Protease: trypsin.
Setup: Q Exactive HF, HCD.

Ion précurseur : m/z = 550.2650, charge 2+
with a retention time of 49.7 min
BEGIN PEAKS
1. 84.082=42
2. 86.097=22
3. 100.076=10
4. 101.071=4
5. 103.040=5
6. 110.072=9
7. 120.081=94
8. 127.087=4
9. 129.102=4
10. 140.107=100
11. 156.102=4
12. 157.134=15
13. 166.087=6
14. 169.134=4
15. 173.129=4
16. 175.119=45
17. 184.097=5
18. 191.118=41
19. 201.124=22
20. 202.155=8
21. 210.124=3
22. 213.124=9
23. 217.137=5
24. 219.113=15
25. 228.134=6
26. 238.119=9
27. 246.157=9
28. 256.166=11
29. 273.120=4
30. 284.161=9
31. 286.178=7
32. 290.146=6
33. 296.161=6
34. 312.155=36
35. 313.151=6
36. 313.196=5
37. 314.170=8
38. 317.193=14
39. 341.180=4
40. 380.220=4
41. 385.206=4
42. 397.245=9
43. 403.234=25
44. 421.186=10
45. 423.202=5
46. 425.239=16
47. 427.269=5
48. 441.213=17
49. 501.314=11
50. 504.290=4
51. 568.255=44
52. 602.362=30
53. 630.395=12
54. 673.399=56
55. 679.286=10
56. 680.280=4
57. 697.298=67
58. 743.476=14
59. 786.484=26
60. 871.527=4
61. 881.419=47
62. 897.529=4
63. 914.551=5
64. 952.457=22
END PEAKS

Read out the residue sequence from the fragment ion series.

The precursor appears at m/z 550.2650 with charge 2+; its neutral mass is 1098.515 Da.

Here is the y series, read from the C-terminus and starting from water plus a proton (19.018):
y1 175.119: +156.101 = R
y2 290.146: +115.027 = D
y3 421.186: +131.040 = M
y4 568.255: +147.069 = F
y5 697.298: +129.043 = E
y 881.419: +184.121 = a gap that fits A + L/I (order open)
y 952.457: +71.038 = A
Taking the last y ion from MH+ leaves 147.07 = F

Start at 1.007 (a proton) and follow the b series from the N-terminus:
b2 219.113: +218.106 = a gap that fits A + F (order open)
b 403.234: +184.121 = a gap that fits A + L/I (order open)

Result: FA[184.121]EFMDR, incomplete where a mass is shown.

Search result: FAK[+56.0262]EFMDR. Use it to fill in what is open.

184.121 Da is K[+56.0262], whose residues add up to 184.121.
Peptide mass: 1098.517 Da (calculated).

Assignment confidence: 90%
Fragment annotation: y1 +R = 175.119; y2 +D = 290.146; y3 +M = 421.186; y4 +F = 568.255; y5 +E = 697.298; y6 +K[+56.0262] = 881.419; y6++ = 441.213; y7 +A = 952.457; b2 +FA = 219.113; b3 +K[+56.0262] = 403.234; y2-NH3 = 273.120; y5-H2O = 679.286; a2 = 191.118; int. AK[+56.0262] = 256.166; int. K[+56.0262]E-CO = 286.178; int. K[+56.0262]E-H2O = 296.161; int. K[+56.0262]E = 314.170; int. AK[+56.0262]E = 385.206; imm. F = 120.081